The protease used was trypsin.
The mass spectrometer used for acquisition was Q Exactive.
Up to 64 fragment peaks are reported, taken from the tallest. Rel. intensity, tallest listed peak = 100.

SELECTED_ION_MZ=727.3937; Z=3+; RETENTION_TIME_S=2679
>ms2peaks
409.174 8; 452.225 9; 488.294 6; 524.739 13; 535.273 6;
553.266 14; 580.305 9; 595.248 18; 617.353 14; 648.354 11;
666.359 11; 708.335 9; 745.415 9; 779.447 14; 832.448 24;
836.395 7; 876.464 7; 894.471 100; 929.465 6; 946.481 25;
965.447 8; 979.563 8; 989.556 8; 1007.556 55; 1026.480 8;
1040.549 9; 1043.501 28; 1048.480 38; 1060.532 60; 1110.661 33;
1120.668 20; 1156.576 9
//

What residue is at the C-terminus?
It is lysine (K).

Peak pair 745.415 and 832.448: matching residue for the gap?
For a gap of 87.033, the match is serine (S), with residue mass 87.032.

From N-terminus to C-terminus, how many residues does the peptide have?
Residues: 19.

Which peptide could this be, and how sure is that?
SNIHTLLDLLNNSQEDLIK (very strong, 99%)

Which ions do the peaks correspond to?
b8 (894.47), y9 (1060.53), b9 (1007.56), y9-NH3 (1043.50), y8 (946.48), y7 (832.45), b5 (553.27), b7 (779.45), y5 (617.35), b6 (666.36), b6-H2O (648.35), y6 (745.42), b4 (452.23), y10-NH3 (1156.58), b9-H2O (989.56), a9 (979.56), b8-H2O (876.46), y8-NH3 (929.47), b5-H2O (535.27)

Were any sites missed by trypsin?
Zero.

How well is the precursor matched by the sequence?
Against the calculated m/z of 727.3901, the error is +5.0 ppm.